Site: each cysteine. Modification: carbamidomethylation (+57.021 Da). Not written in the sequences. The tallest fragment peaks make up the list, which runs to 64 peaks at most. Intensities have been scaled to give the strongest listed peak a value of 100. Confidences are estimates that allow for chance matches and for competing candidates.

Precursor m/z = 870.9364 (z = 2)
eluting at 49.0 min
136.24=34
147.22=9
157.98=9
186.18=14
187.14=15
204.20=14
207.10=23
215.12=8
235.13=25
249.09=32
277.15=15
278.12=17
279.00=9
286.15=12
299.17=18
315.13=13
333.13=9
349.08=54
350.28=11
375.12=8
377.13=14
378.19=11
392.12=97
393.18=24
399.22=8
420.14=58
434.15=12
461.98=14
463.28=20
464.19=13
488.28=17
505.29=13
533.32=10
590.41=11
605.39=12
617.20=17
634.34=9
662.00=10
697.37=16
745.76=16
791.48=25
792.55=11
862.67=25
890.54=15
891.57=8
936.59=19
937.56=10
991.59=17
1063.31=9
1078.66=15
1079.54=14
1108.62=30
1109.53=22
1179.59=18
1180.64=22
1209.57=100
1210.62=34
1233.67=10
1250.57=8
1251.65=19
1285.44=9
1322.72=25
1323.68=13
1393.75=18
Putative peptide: LYDVATSTVNTAATEGK
Match probability: 99%
PTMs: none | Chemical formula: C74H121N19O29 | Theoretical neutral mass: 1739.8578 Da | Error: +0.3 ppm | Intensity explained: 38% | Bonds covered: 13 of 16 | Protein match: Flagellin (TK0001_5657, A0A2N9AY27) | Residues the ladder does not order: L1-Y2, N10-A12
Annotation:
| m/z | ion |
|---|---|
| 147.22 | y1 +K |
| 204.20 | y2 +G |
| 333.13 | y3 +E |
| 434.15 | y4 +T |
| 505.29 | y5 +A |
| 791.48 | y8 +NTA |
| 890.54 | y9 +V |
| 991.59 | y10 +T |
| 1078.66 | y11 +S |
| 1179.59 | y12 +T |
| 590.41 | y12^2 |
| 1250.57 | y13 +A |
| 277.15 | b2 +LY |
| 392.12 | b3 +D |
| 186.18 | y2-H2O |
| 187.14 | y2-NH3 |
| 315.13 | y3-H2O |
| 488.28 | y5-NH3 |
| 1233.67 | y13-NH3 |
| 249.09 | a2 |
| 463.28 | a4 |
| 136.24 | imm Y |
| 393.18 | b3 M+1 |
| 792.55 | y8 M+1 |
| 891.57 | y9 M+1 |

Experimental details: The sample was obtained from Methylorubrum extorquens PA1. Experimental condition: strain: PA1; material: bacterial cells. Cleaved with trypsin. Instrument: Orbitrap Fusion, HCD. Fragment masses are of low resolution, good to about 0.5 m/z.